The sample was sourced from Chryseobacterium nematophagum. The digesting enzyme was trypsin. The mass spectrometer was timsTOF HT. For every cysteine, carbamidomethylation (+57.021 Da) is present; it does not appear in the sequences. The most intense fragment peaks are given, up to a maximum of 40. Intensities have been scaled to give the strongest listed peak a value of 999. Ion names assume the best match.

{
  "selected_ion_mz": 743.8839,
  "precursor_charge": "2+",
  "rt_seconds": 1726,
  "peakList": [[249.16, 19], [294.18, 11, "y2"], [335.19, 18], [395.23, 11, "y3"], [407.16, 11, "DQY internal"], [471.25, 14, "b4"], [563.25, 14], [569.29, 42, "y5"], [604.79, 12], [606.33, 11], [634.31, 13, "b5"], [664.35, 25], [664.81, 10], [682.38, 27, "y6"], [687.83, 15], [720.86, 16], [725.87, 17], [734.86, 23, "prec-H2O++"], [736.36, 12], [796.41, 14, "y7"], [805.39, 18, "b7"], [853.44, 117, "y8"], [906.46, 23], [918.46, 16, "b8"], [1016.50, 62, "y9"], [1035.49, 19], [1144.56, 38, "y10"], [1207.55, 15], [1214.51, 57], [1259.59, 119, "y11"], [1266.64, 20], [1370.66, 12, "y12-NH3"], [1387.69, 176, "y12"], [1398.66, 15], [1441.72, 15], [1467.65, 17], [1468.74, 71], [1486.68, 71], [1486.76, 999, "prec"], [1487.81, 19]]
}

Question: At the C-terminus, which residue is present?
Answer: Lysine, i.e. K.

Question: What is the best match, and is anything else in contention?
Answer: VKDQYGNISSTFK
Posterior probability: 99%

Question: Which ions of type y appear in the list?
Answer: y2, y3, y5, y6, y7, y8, y9, y10, y11 and y12.

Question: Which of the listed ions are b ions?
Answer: b4, b5, b7 and b8.